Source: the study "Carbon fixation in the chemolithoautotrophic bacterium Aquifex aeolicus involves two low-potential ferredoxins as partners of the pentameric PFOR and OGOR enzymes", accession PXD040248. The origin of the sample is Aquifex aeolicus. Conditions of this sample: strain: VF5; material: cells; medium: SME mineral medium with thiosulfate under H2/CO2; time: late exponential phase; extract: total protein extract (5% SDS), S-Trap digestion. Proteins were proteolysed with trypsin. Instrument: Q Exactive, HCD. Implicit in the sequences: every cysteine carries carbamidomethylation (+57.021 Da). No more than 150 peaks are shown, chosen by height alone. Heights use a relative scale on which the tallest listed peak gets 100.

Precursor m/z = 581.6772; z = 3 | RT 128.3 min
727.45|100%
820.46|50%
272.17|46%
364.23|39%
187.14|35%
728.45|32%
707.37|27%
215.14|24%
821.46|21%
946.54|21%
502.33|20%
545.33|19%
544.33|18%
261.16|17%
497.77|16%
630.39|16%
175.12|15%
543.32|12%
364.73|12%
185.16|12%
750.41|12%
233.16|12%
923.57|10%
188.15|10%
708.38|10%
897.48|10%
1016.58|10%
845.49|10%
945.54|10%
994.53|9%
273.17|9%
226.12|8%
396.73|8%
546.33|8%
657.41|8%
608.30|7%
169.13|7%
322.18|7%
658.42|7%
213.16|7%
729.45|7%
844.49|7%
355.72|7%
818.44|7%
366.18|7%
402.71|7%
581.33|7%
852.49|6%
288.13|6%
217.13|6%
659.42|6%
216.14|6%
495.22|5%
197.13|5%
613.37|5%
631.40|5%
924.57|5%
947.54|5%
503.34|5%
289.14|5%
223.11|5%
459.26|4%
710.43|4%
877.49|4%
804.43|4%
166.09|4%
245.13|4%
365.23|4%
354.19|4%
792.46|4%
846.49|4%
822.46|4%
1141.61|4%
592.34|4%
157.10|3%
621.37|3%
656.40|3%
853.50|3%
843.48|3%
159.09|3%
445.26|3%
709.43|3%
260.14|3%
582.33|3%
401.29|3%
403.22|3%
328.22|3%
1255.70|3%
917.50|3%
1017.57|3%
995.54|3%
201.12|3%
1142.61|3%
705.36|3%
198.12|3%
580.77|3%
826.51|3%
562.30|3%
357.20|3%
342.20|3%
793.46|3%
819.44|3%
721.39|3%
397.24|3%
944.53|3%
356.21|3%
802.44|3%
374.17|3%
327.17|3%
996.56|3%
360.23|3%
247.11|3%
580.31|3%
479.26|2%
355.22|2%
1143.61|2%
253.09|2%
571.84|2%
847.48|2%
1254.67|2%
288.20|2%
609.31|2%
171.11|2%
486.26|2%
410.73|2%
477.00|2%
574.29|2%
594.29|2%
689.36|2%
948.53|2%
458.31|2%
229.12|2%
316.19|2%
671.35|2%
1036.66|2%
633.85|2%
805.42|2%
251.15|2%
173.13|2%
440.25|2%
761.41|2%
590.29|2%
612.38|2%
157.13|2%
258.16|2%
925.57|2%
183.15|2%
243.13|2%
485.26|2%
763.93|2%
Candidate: LVEIHDIPVPQTLLR
Confidence in the match: high, 98%
Other possibilities: none
Modifications: none; Molecular formula: C80H135N21O22; Calculated monoisotopic mass: 1742.0091 Da; Precursor mass error: +0.4 ppm; Bonds covered: 12 of 14; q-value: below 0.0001; Observed mass: 1742.010 Da
Peak assignments: 727.45 = y6+ | 820.46 = b7+ | 364.23 = y6++ | 187.14 = internal-TL-CO | 728.45 = y6+ M+1 | 707.37 = b6+ | 215.14 = internal-TL | 821.46 = b7+ M+1 | 502.33 = y4+ | 630.39 = y5+ | 175.12 = y1+ | 364.73 = y6++ M+1 | 185.16 = a2+ | 923.57 = y8+ | 188.15 = internal-TL-CO M+1 | 708.38 = b6+ M+1 | 1016.58 = b9+ | 226.12 = internal-PQ | 169.13 = internal-PV-CO | 213.16 = b2+ | 729.45 = y6+ M+2 | 355.72 = y6-NH3++ | 366.18 = internal-IHD | 216.14 = internal-TL M+1 | 495.22 = internal-EIHD | 197.13 = internal-PV | 613.37 = y5-NH3+ | 631.40 = y5+ M+1 | 924.57 = y8+ M+1 | 503.34 = y4+ M+1 | 459.26 = b8++ | 365.23 = y6++ M+2 | 354.19 = b6++ | 792.46 = a7+ | 822.46 = b7+ M+2 | 592.34 = b5+ | 709.43 = y6-H2O+ | 401.29 = y3+ | 328.22 = internal-TLL | 917.50 = b8+ | 1017.57 = b9+ M+1 | 201.12 = internal-VE-CO | 198.12 = internal-PQ-CO | 826.51 = y7+ | 342.20 = b3+ | 793.46 = a7+ M+1 | 356.21 = y6-NH3++ M+1 | 802.44 = b7-H2O+ | 327.17 = internal-PQT | 479.26 = internal-VEIH | 355.22 = y6-H2O++ | 253.09 = internal-HD | 288.20 = y2+ | 410.73 = b7++ | 689.36 = b6-H2O+ | 229.12 = internal-VE | 1036.66 = y9+ | 251.15 = internal-IH | 440.25 = internal-PQTL | 612.38 = y5-H2O+ | 925.57 = y8+ M+2 | 243.13 = internal-EI